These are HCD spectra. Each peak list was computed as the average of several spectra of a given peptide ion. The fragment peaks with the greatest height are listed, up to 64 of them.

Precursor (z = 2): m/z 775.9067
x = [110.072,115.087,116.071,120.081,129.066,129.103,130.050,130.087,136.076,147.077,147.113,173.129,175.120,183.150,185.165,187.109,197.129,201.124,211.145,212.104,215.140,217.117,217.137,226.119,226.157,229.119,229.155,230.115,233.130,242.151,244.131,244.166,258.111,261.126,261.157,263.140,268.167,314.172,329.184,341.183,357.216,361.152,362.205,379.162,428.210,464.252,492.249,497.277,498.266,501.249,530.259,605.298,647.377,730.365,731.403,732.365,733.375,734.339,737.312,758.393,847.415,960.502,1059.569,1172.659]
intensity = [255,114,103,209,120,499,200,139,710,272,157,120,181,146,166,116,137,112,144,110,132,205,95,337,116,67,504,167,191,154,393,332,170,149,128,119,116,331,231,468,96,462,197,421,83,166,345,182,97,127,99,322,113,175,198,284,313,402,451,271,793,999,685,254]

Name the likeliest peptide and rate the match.
YSQLVILENETNK (secure)

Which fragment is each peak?
y8 (960.502), y7 (847.415), immonium Y (136.076), y9 (1059.569), y1-18 (129.103), b3-18 (361.152), b3 (379.162), y6 (734.339), y2-17 (244.131), b4 (492.249), y5 (605.298), y10 (1172.659), internal SQL (329.184), y3 (362.205), a4 (464.252), y1 (147.113), internal QL (242.151), y1-17 (130.087), y2 (261.157)

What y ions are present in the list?
y1, y2, y3, y5, y6, y7, y8, y9 and y10.